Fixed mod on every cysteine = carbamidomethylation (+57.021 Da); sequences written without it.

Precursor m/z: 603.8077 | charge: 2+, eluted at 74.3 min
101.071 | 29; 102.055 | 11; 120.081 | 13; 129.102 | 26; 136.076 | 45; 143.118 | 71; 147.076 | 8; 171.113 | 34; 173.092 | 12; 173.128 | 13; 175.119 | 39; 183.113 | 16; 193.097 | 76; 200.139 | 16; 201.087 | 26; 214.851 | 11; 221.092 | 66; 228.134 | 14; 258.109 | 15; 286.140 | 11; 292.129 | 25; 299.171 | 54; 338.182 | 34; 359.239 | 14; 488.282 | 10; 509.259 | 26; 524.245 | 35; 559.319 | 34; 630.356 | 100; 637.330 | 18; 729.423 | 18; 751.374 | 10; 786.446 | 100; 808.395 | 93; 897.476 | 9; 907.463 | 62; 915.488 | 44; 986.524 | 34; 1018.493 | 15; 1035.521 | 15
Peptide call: GYAEGVAAELAR
Match confidence: 99%
Modifications: none; Formula: C52H83N15O18; Theoretical neutral mass: 1205.6041 Da; Error: -2.7 ppm; Intensity explained: 66%; Cleavages seen: 9 of 11; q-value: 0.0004; Observed mass: 1205.601 Da; Order taken from the database: G1-Y2, L10-A11
What each peak is: E immonium = 102.055, Y immonium = 136.076, internal-VA-CO = 143.118, internal-VA = 171.113, internal-AE-CO = 173.092, y(1) = 175.119, a(2) = 193.097, internal-AE = 201.087, b(2) = 221.092, internal-GVA = 228.134, internal-AEG = 258.109, internal-EGV = 286.140, b(3) = 292.129, internal-GVAA = 299.171, y(3) = 359.239, y(4) = 488.282, y(5) = 559.319, y(6) = 630.356, y(7) = 729.423, y(8) = 786.446, y(9)-H2O = 897.476, y(9) = 915.488, y(10) = 986.524

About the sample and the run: Digested with trypsin. MS instrument: Q Exactive HF.